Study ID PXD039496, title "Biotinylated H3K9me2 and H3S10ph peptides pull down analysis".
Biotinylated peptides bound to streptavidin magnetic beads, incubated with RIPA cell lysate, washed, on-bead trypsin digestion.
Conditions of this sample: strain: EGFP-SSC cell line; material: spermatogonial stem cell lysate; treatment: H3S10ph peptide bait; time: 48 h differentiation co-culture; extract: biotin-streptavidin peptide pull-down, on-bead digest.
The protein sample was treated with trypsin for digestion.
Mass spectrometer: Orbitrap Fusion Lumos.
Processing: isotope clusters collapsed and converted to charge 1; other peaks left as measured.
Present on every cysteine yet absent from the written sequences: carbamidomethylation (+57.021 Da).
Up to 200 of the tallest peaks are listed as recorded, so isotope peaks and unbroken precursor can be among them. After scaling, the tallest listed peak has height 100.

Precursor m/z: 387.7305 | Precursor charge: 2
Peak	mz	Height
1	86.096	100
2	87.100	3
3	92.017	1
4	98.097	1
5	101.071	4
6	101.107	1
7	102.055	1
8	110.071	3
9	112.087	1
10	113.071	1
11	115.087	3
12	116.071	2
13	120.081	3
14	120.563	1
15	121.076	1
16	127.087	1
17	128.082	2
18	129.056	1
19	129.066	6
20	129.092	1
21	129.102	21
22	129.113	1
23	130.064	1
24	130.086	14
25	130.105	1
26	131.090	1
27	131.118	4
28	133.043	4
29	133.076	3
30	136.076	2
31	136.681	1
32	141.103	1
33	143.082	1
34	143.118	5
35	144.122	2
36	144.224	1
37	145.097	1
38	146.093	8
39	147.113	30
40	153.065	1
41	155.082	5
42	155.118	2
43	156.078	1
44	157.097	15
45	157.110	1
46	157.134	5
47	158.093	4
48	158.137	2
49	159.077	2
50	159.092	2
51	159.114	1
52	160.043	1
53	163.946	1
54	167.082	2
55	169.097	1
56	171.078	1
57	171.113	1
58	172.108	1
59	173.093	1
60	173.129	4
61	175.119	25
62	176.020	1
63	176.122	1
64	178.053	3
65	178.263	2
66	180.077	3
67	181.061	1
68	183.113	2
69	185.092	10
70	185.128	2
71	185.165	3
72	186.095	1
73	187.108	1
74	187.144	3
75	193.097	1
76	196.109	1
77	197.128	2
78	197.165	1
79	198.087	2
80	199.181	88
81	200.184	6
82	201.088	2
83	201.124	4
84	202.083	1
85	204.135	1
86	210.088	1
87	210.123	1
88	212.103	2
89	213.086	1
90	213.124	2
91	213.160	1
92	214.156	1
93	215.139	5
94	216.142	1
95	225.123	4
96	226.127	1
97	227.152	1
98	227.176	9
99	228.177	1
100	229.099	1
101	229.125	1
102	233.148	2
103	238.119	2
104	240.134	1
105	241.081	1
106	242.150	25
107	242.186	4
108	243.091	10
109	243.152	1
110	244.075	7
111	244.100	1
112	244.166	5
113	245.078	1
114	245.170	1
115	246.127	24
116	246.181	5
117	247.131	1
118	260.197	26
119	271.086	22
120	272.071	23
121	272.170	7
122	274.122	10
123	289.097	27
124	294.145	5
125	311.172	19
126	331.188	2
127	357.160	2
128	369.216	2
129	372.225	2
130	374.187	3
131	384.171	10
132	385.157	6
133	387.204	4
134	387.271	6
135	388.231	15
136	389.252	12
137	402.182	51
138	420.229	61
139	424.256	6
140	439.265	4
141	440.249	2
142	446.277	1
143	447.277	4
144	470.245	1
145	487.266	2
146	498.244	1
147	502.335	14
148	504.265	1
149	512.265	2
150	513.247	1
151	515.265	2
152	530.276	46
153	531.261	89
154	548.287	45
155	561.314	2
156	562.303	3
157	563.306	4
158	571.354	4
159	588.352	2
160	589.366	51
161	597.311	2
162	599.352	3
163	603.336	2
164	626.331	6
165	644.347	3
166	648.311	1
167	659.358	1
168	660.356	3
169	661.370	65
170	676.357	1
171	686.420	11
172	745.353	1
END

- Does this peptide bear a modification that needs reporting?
  No, nothing to report.

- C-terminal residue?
  It is lysine (K).

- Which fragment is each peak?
  147.113 → y1
260.197 → y2
420.229 → y3
129.066 → b2
242.150 → b3
515.265 → b5
129.102 → y1-18
130.086 → y1-17
242.186 → y2-18
101.071 → a2
214.156 → a3
387.204 → LLC internal
86.096 → imm L/I
101.107 → imm K
133.043 → imm C(cam)
87.100 → imm L/I M+1
131.090 → y1-17 M+1
243.152 → b3 M+1

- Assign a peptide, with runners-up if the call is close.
  AGLLCLK [good, 85%]